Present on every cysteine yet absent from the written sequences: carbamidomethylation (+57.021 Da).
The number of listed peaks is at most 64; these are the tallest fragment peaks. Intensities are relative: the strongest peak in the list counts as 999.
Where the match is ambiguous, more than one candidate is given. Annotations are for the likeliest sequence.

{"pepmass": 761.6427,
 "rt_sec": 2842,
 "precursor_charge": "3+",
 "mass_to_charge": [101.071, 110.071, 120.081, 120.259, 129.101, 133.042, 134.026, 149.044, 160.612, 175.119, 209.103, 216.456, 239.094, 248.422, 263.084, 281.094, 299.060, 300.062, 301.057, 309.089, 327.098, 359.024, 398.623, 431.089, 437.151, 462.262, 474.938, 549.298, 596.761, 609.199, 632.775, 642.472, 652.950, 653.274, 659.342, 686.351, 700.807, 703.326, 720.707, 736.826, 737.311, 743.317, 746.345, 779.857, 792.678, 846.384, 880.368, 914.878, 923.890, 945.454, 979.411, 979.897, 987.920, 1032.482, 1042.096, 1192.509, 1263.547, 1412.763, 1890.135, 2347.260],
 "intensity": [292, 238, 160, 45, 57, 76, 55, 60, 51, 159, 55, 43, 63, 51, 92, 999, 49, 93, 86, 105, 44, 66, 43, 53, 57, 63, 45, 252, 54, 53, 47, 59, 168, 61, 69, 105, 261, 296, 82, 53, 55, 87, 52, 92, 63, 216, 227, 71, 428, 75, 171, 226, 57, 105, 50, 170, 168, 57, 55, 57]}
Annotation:
y1 +R 175.119
y4 +LSS 462.262
y5 +S 549.298
y6 +H 686.351
y7 +C 846.384
y8 +V 945.454
y9 +S 1032.482
y10 +C 1192.509
y10^2+ 596.761
y11 +A 1263.547
y12^2+ +H 700.807
y15^2+ +CQA 880.368
y16^2+ +S 923.890
b3 +CFQ[+0.9840] 437.151
y16-18^2+ 914.878
y17-18^2+ 979.411
y17-17^2+ 979.897
a1 133.042
int. AH 209.103
imm(Q) 101.071
imm(H) 110.071
imm(F) 120.081
Best candidate: CFQ[+0.9840]SCQAHACSVCHSLSSR
Match confidence: 98%
Modifications: deamidation on Q3 | Formula: C89H139N31O32S4 | Calculated monoisotopic mass: 2281.9085 Da | Precursor error: -1.0 ppm | Protein's organism: Homo sapiens | Residues the ladder does not order: C1-Q3, C5-A7, L16-S18

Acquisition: The material is from Homo sapiens. Protease: trypsin. Spectra were acquired by HCD fragmentation.